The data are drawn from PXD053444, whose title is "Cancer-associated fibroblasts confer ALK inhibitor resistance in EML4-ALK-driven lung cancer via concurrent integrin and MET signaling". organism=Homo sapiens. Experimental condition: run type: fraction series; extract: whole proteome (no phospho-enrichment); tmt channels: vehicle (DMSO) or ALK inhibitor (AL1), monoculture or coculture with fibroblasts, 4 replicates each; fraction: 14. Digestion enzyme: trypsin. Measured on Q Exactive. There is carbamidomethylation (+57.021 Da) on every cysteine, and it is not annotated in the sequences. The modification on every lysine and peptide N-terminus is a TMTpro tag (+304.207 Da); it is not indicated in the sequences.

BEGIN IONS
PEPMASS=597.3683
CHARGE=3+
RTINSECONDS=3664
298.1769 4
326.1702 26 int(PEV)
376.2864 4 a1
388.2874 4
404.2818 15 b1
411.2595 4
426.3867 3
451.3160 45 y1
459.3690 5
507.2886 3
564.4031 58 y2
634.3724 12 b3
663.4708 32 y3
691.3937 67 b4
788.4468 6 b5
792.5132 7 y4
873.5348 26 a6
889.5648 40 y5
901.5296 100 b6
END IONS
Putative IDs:
1. VTEGPIPEVLK 0.99
PTMs: only the fixed ones
Chemical formula: C70[13C]14H142N14[15N]4O23
Error: -0.9 ppm
Share of listed intensity explained: 95%
Protein's organism: Homo sapiens
Residues whose order the peaks leave open: T2-E3